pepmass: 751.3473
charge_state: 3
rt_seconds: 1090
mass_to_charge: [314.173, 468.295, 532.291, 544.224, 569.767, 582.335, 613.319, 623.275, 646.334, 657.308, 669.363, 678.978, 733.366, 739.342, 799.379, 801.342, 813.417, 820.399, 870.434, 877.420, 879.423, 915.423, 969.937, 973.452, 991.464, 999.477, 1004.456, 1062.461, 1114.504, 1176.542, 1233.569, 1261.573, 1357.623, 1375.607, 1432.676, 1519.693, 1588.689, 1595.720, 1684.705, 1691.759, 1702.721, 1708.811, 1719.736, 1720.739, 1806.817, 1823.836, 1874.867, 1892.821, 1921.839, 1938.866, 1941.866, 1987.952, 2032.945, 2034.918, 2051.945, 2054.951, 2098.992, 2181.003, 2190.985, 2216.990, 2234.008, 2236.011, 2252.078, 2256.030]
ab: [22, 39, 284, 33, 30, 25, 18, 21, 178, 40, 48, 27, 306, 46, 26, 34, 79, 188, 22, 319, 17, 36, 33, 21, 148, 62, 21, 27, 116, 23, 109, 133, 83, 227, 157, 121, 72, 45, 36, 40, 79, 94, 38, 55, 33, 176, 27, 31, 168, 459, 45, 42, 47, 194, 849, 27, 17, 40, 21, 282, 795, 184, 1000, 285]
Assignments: y(4) 532.291, y(5) 646.334, y(6) 733.366, y(7) 820.399, y(8) 877.420, y(9) 991.464, y(10)^2+ 569.767, y(14) 1595.720, y(15) 1708.811, y(16) 1823.836, y(17) 1938.866, y(17)^2+ 969.937, y(18) 2051.945, y(19) 2181.003, b(3) 314.173, b(5) 544.224, b(6) 657.308, b(7) 813.417, b(8) 870.434, b(9) 999.477, b(10) 1114.504, b(11) 1261.573, b(12) 1375.607, b(16) 1720.739, y(4)-CH4SO 468.295, y(5)-CH4SO 582.335, y(9)-H2O 973.452, y(16)-NH3 1806.817, y(17)-CH4SO 1874.867, y(17)-NH3 1921.839, y(18)-CH4SO 1987.952, y(18)-NH3 2034.918, b(15)-H2O 1588.689, b(16)-H2O 1702.721, a(11) 1233.569
Candidate: AELDDLRGEDFNGSSNPLM(ox)R
ID confidence: high, 99%
Modified residues: oxidation on M19
Elemental formula: C92H146N28O36S
Calculated monoisotopic mass: 2251.0175 Da
Precursor mass error: +1.1 ppm
Share of listed intensity explained: 57%
Bonds covered: 16 of 19
Neutral mass: 2251.020 Da
Order not shown by the fragments: P17-R20

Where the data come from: The specimen is from Mus musculus. Conditions of this sample: extract: BONCAT-labelled protein enrichment (DBCO beads). Proteins were cut into peptides with trypsin. Acquisition was done on timsTOF Pro.